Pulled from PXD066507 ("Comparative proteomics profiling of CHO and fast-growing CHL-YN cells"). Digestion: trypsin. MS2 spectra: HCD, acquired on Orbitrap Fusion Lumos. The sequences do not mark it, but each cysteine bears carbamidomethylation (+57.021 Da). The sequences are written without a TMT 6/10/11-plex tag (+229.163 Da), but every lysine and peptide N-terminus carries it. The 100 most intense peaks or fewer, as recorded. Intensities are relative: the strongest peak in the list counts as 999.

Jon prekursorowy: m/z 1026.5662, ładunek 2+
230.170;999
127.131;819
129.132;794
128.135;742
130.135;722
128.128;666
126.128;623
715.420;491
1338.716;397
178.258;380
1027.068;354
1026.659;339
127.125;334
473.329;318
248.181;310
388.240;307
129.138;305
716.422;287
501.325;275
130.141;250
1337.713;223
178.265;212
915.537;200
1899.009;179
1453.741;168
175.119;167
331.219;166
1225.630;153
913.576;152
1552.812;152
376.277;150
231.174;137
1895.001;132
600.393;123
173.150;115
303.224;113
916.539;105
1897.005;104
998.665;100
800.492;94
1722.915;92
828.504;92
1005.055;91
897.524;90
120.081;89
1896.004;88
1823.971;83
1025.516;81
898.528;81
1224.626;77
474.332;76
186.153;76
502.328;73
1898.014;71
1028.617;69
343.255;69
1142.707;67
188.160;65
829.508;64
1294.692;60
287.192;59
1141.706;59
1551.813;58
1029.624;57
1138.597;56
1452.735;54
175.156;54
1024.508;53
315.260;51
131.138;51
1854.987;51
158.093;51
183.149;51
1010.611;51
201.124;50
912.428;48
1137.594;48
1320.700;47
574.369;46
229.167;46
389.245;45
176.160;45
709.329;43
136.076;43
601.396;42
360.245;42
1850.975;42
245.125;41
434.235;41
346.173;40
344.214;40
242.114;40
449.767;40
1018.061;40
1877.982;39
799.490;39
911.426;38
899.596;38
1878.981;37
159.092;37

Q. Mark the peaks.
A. 126.128 tag reporter, 127.125 tag reporter, 127.131 tag reporter, 128.128 tag reporter, 128.135 tag reporter, 129.132 tag reporter, 129.138 tag reporter, 130.135 tag reporter, 130.141 tag reporter, 131.138 tag reporter, 158.093 y1-NH3, 175.119 y1, 230.170 cleaved tag, 231.174 cleaved tag isotope, 245.125 y2-NH3, 303.224 a1, 331.219 b1, 346.173 y3-NH3, 360.245 a2, 388.240 b2, 389.245 b2 isotope, 434.235 y4, 473.329 a3, 474.332 a3 isotope, 501.325 b3, 502.328 b3 isotope, 600.393 b4, 601.396 b4 isotope, 709.329 y7, 715.420 b5, 716.422 b5 isotope, 828.504 b6, 829.508 b6 isotope, 897.524 b7-H2O, 898.528 b7-H2O isotope, 911.426 y9, 915.537 b7, 916.539 b7 isotope, 1010.611 b8-H2O, 1018.061 p-NH3^2+, 1024.508 y10, 1028.617 b8, 1029.624 b8 isotope, 1137.594 y11, 1138.597 y11 isotope, 1141.706 b9, 1142.707 b9 isotope, 1224.626 y12, 1337.713 y13, 1452.735 y14, 1551.813 y15

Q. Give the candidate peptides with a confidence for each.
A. TGIVDISILTTGMSATSR
Match probability: 0.99

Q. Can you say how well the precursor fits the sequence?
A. Calculation gives m/z 1026.5640, hence an error of +2.1 ppm.

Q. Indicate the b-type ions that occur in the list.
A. b1, b2, b3, b4, b5, b6, b7, b8 and b9.

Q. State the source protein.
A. DNA replication licensing factor MCM4 (H671_4g12056, A0A061I3T5), residues 806 to 823; the same sequence is also encoded elsewhere (other genes: 1).

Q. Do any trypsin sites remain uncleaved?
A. The peptide contains none.